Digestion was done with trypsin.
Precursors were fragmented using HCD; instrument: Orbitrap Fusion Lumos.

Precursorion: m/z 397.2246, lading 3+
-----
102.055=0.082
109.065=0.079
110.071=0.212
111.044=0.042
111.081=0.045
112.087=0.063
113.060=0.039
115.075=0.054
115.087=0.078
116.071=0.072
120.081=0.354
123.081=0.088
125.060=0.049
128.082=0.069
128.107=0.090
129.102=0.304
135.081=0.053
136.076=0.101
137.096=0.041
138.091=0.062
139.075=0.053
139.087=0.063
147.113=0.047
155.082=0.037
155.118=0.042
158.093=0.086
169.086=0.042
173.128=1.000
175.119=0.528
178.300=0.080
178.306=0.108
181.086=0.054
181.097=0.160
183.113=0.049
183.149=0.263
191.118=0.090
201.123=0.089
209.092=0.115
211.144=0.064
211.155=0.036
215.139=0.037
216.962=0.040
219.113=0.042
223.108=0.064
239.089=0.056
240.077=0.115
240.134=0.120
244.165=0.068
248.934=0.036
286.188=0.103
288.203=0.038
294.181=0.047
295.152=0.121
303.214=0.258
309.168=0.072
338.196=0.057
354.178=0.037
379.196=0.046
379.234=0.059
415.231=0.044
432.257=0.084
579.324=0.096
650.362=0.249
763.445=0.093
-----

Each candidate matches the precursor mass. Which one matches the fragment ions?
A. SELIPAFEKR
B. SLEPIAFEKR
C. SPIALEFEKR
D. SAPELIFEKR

B; SLEPIAFEKR.

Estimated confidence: very strong
Fragment matches: Imm-E at 102.055, Imm-R-NH3 at 112.087, Imm-F at 120.081, y(1)-NH3 at 158.093, a(2) at 173.128, y(1) at 175.119, b(2)-H2O at 183.113, PI-CO internal at 183.149, AF-CO internal at 191.118, b(2) at 201.123, PI internal at 211.144, AF internal at 219.113, y(2)-NH3 at 286.188, y(2) at 303.214, y(3)-NH3 at 415.231, y(3) at 432.257, y(4) at 579.324, y(5) at 650.362, y(6) at 763.445